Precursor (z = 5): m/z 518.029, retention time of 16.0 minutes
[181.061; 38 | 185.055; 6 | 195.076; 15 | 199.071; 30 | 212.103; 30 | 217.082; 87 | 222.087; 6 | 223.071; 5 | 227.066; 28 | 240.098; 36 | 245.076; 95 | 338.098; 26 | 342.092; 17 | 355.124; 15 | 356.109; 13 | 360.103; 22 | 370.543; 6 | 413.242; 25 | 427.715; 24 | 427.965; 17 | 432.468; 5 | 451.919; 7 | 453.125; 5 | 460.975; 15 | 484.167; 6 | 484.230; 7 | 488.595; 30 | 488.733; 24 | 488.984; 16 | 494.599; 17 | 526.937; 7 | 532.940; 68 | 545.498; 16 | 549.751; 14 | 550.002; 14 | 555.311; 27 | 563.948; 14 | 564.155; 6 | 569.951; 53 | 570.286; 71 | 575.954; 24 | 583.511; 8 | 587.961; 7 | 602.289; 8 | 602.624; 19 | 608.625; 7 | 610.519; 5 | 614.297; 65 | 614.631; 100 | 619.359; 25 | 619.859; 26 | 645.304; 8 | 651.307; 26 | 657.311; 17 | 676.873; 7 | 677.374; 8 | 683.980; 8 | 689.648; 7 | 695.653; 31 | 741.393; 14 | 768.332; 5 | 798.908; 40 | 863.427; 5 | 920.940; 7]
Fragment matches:
555.311 y10++
370.543 y10+++
619.359 y11++
413.242 y11+++
676.873 y12++
741.393 y13++
494.599 y13+++
798.908 y14++
532.940 y14+++
863.427 y15++
575.954 y15+++
920.940 y16++
614.297 y16+++
657.311 y17+++
695.653 y18+++
240.098 b2-H2O
355.124 b3-H2O
356.109 b3-NH3
484.167 b4-H2O
342.092 int(DED-H2O)
360.103 int(DED)
614.631 y16+++ isotope
619.859 y11++ isotope
677.374 y12++ isotope
Best match: EQDEDEDEDEDKPRPSRPSQGK, probability 90%
Modifications: none
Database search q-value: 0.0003
Neutral mass: 2585.109 Da

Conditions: The sample originates from Glycine max. The sample: material: seed (soy ingredient); extract: Tris-HCl urea DTT PVPP buffer, tryptic digest. Enzymatic digestion was performed using trypsin. Spectra were acquired by HCD fragmentation; the instrument was Q Exactive.